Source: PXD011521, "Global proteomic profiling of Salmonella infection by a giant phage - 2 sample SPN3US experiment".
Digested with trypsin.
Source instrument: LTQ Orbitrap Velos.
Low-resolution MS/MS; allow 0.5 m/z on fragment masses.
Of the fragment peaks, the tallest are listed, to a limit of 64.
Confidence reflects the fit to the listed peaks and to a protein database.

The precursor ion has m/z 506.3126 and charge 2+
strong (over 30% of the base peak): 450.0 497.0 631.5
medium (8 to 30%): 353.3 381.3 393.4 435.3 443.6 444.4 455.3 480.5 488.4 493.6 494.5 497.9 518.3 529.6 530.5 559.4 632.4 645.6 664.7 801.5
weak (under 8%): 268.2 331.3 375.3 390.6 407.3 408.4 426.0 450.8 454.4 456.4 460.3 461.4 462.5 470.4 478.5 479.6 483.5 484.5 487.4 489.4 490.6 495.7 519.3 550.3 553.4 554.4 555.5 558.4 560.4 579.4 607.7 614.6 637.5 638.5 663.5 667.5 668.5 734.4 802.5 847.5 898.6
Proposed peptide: LPGILE[Methyl]LSR, high
PTMs: methylation on E6 | Mass error: -1.8 ppm | Cleavages seen: 6 of 8 | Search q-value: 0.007 | Neutral mass: 1010.611 Da | Order taken from the database: L7-R9
Assigned peaks: y3 = 375.3, y4 = 518.3, y5 = 631.5, y7 = 801.5, y8 = 898.6, y8^2+ = 450.0, b3 = 268.2, b4 = 381.3, b6 = 637.5, a4 = 353.3, parent-H2O^2+ = 497.0, y4 iso1 = 519.3, y5 iso1 = 632.4, y7 iso1 = 802.5